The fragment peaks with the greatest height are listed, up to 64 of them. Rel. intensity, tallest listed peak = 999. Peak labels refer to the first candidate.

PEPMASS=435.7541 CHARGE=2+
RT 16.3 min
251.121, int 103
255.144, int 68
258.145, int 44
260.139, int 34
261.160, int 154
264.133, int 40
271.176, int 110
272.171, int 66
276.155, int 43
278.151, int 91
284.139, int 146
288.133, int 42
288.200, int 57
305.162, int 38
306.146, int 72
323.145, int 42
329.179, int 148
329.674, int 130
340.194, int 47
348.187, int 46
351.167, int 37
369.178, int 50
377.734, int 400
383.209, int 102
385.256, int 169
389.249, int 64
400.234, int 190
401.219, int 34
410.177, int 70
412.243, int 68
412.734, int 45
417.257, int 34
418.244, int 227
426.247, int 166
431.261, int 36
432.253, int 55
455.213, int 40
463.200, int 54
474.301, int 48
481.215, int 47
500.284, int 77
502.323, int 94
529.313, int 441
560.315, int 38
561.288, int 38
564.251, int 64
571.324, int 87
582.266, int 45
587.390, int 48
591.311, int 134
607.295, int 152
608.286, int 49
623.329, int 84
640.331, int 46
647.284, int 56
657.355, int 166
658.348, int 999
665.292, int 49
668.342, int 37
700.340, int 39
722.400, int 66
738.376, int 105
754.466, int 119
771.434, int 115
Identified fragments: y6 = 658.348; y3 = 385.256; y6^2+ = 329.674; y7 = 771.434; y5 = 571.324; y4 = 500.284; y2-17 = 255.144; y2 = 272.171; y6-18 = 640.331
Possible sequences: {"VLSADIPR": "99%"}
Molecular formula: C38H67N11O12
Precursor mass error: -3.9 ppm
Explained intensity: 27%
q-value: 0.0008
Precursor neutral mass: 869.494 Da
Order taken from the database: P7-R8

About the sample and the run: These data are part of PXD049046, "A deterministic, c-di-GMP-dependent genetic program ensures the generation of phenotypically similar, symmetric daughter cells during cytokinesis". The sample material stems from Myxococcus xanthus. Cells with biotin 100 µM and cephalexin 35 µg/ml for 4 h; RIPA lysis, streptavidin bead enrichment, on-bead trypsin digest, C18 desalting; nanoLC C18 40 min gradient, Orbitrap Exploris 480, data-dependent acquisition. The proteins were cleaved with trypsin. Acquisition: HCD on Orbitrap Exploris 480.